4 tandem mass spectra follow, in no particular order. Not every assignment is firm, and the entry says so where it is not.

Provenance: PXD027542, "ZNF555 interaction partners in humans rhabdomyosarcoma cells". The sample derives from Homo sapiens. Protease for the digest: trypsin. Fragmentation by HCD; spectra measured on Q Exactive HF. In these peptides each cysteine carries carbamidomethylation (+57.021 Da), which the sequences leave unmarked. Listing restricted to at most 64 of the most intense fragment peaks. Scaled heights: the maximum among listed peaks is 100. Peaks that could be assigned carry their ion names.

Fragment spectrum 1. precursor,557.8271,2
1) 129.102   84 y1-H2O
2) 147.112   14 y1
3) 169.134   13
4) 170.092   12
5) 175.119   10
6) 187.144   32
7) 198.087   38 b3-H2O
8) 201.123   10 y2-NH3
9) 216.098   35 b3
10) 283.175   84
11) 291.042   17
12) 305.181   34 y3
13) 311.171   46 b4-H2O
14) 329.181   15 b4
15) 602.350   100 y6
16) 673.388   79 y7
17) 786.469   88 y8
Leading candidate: GGTILAPTVSAK - 99%

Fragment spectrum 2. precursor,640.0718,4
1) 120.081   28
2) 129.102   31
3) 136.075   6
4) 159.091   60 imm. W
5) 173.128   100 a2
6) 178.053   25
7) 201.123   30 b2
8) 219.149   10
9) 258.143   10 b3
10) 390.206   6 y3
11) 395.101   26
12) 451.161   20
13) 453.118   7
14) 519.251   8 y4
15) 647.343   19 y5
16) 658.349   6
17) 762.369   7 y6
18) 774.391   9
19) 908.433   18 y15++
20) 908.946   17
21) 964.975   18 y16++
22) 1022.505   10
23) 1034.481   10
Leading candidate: SLGAWNLENLRSPEEVDKESQR - 90%

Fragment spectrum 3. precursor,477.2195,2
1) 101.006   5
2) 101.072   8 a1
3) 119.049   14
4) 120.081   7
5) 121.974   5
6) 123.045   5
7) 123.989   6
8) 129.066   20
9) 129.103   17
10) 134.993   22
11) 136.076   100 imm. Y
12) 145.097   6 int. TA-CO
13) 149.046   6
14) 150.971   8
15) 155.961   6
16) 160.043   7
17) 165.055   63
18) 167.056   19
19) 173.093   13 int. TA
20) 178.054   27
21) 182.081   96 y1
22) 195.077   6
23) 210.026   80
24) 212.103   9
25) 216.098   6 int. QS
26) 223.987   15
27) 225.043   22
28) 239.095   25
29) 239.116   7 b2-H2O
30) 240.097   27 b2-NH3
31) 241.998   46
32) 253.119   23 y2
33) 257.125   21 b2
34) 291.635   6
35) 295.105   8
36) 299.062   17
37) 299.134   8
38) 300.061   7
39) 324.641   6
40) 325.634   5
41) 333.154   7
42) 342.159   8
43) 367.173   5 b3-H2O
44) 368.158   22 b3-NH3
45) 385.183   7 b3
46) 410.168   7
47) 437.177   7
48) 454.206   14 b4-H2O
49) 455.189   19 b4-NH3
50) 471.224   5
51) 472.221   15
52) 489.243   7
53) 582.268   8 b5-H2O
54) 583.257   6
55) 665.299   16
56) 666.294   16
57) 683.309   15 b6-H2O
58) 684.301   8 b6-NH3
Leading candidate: QQQSQTAY - 99%

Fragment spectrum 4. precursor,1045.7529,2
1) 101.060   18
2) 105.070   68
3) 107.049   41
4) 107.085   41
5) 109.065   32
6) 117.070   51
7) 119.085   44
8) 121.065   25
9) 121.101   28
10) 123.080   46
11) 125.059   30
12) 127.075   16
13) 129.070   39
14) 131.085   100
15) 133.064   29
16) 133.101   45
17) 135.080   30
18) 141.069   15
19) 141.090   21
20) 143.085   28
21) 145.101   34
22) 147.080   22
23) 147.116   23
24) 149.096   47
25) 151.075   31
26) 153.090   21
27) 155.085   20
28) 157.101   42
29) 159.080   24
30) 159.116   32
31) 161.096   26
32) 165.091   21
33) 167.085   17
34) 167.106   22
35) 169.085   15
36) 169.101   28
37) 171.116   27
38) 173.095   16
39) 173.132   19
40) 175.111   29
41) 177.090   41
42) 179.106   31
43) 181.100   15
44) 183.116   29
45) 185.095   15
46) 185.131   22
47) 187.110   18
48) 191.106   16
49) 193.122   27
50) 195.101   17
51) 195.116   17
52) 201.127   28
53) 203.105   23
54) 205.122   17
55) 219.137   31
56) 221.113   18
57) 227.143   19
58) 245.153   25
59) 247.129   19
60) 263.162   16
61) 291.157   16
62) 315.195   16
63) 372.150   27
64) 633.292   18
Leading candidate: no confident match